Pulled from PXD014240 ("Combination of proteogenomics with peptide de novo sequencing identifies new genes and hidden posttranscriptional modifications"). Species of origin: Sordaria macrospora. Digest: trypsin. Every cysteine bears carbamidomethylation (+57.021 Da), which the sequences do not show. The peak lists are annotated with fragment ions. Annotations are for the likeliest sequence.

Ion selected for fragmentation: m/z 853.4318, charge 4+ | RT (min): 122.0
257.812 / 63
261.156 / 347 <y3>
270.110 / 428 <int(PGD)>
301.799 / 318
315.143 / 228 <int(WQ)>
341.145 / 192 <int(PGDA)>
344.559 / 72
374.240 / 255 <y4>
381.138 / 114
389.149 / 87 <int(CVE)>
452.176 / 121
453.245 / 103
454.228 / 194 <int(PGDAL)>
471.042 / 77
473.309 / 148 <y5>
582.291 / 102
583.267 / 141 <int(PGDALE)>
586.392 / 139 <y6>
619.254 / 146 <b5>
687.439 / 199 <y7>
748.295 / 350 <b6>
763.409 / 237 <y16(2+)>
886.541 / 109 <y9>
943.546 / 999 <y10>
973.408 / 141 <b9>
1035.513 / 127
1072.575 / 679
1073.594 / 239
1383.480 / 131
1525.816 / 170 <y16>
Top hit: N(deam)MLCVEPGAVGTWQVLEPGDALEGAQTIVLGGK
Reliability: 0.85
Calculated monoisotopic mass: 3409.6898 Da; Intensity explained: 68%; Protein match: Glucose-6-phosphate 1-epimerase (SMACR_04833, A0A8S8ZRA4); Residues: 312-344; Species: Sordaria macrospora; Neutral mass: 3409.698 Da